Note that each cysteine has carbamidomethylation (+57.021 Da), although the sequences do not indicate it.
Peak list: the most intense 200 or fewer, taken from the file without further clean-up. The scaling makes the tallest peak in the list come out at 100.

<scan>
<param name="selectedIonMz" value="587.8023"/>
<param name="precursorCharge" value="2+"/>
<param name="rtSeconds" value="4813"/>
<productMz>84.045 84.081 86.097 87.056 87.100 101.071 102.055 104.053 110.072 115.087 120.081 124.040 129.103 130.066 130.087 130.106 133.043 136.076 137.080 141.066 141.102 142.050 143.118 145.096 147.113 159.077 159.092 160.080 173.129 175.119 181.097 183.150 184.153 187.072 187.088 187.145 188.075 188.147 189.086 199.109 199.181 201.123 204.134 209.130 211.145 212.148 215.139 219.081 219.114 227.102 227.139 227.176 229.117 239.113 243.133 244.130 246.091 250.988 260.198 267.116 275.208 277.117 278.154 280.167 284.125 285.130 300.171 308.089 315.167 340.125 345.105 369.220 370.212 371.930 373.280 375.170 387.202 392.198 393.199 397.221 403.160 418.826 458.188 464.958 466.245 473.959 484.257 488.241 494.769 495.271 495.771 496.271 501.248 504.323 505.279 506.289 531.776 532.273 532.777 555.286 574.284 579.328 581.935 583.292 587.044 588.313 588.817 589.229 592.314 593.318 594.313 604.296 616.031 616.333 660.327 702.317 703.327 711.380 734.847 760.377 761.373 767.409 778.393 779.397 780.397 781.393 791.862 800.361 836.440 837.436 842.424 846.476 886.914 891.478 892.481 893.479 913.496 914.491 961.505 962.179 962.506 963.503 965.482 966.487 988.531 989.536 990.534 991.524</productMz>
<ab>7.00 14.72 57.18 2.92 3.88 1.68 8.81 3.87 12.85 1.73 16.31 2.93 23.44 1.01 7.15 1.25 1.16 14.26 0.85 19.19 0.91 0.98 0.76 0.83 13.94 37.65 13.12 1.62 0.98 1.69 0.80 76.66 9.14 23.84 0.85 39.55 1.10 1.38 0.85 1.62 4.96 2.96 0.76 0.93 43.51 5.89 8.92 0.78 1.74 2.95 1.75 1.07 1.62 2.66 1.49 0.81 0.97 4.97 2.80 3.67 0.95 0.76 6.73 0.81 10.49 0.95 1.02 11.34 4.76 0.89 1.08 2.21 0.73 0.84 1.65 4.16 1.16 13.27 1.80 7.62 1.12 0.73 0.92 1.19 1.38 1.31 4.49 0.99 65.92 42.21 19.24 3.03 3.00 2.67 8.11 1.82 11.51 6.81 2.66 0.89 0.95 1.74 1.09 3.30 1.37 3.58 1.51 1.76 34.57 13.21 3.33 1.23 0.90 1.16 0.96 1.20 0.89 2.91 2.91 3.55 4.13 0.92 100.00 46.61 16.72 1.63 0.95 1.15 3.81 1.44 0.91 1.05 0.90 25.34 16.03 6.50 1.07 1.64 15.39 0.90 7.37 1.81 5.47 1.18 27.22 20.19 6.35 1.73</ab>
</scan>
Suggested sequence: GEPLWSINMK
Reliability: almost certain
Share of listed intensity explained: 75% | Bond coverage: 8 of 9 | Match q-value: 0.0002 | Protein match: Putative vitellogenin-1 (A0A4D5RGV6) | Measured neutral mass: 1173.590 Da | Residues whose order the peaks leave open: G1-E2
Assigned peaks:
84.045 → immonium E-H2O
84.081 → immonium K-NH3
86.097 → immonium L/I
87.056 → immonium N
87.100 → immonium L/I 13C
102.055 → immonium E
104.053 → immonium M
129.103 → y1-H2O
130.087 → y1-NH3
130.106 → y1-H2O 13C
147.113 → y1
159.077 → a2
159.092 → immonium W
160.080 → a2 13C
173.129 → int SI-CO
183.150 → int PL-CO
184.153 → int PL-CO 13C
187.072 → b2
188.075 → b2 13C
199.109 → int EP-CO
201.123 → int SI
211.145 → int PL
212.148 → int PL 13C
227.102 → int EP
246.091 → int NM
278.154 → y2
284.125 → b3
285.130 → b3 13C
300.171 → int LW
315.167 → int SIN
375.170 → y3-NH3
387.202 → int LWS
392.198 → y3
393.199 → y3 13C
484.257 → int PLWS
494.769 → y8²⁺
495.271 → y8²⁺ 13C
495.771 → y8²⁺ 13C2
496.271 → y8²⁺ 13C3
501.248 → int WSIN
505.279 → y4
583.292 → b5
592.314 → y5
593.318 → y5 13C
711.380 → int PLWSIN
760.377 → y6-H2O
761.373 → y6-NH3
778.393 → y6
779.397 → y6 13C
780.397 → y6 13C2
891.478 → y7
892.481 → y7 13C
893.479 → y7 13C2
988.531 → y8
989.536 → y8 13C
990.534 → y8 13C2

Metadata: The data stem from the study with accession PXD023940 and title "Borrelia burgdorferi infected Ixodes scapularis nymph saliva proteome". The study identifies saliva proteins secreted by Ixodes scapularis nymph ticks, uninfected or infected with Borrelia burgdorferi, to find candidates linked to Lyme disease transmission. Saliva was collected non-invasively from unfed nymphs, from nymphs fed on rabbits every 12 h through 72 h, and from replete-fed nymphs. Each time point was analysed by LC-MS/MS in triplicate. Recorded for this sample: organism: Ixodes scapularis; material: saliva. The protein sample was treated with trypsin for digestion. What were the spectra measured on? Q Exactive.